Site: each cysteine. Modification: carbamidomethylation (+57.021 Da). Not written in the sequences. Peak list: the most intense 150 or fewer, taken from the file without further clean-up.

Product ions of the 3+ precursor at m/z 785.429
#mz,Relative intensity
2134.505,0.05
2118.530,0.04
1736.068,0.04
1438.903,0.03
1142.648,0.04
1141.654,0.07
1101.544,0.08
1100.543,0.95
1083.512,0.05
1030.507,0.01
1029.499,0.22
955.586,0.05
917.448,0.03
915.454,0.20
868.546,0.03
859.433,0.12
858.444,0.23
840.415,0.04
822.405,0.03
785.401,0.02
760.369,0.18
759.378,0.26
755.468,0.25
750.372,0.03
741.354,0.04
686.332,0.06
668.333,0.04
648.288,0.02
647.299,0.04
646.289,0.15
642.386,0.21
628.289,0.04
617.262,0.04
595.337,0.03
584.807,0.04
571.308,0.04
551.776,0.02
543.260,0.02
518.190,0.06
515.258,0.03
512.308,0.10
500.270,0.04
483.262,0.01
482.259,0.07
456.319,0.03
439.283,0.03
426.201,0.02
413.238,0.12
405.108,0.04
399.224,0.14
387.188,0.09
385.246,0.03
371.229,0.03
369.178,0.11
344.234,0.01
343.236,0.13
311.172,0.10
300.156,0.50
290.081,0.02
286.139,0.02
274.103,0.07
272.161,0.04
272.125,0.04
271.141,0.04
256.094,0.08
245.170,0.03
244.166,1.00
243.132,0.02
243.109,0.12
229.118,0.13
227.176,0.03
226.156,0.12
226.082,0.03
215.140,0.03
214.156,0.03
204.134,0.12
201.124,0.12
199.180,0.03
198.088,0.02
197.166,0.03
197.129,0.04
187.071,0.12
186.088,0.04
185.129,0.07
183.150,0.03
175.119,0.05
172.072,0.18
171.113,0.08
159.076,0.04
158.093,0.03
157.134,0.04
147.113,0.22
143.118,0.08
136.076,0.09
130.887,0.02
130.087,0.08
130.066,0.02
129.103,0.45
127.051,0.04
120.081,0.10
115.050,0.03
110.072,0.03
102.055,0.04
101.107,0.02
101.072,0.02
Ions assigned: y1+ +K at 147.113; y2+ +P at 244.166; y3+ +V at 343.236; y4+ +I at 456.319; y6+ +GE at 642.386; y7+ +I at 755.468; y8+ +I at 868.546; y9+ +S at 955.586; y11+ +DA at 1141.654; b5+ at 646.289; b6+ +L at 759.378; b7+ +V at 858.444; b8+ +G at 915.454; b9+ +N at 1029.499; b9++ at 515.258; b10+ +A at 1100.543; y1-H2O+ at 129.103; y1-NH3+ at 130.087; y2-H2O+ at 226.156; b6-H2O+ at 741.354; b10-NH3+ at 1083.512; a1+ at 101.107; IG-CO internal at 143.118; AI-CO internal at 157.134; NA-CO internal at 158.093; AS internal at 159.076; IG internal at 171.113; GN internal at 172.072; AI internal at 185.129; NA internal at 186.088; DA internal at 187.071; VP internal at 197.129; II-CO internal at 199.180; SI internal at 201.124; II internal at 227.176; DL internal at 229.118; GNA internal at 243.109; DAS-H2O internal at 256.094; VGN internal at 271.141; ASI internal at 272.161; DAS internal at 274.103; CE internal at 290.081; AID internal at 300.156; SIIG internal at 371.229; ASII internal at 385.246; IDAS internal at 387.188; GEIV internal at 399.224; CED internal at 405.108; IIGE internal at 413.238; LCED internal at 518.190; E immonium at 102.055; y2+ isotope at 245.170; b9+ isotope at 1030.507; b10+ isotope at 1101.544; y11+ isotope at 1142.648
Plausible peptides:
- KLCEDLVGNAIDASIIGEIVPK | 99%
Mods: only the fixed ones; Elemental formula: C103H176N26O34S; Calculated mass: 2353.2563 Da; Explained intensity: 77%; Cleavages seen: 15 of 21; Observed mass: 2353.265 Da

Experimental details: Sample conditions: material: cell pellet. Digestion was done with trypsin. Measurements were performed with Q Exactive as the instrument.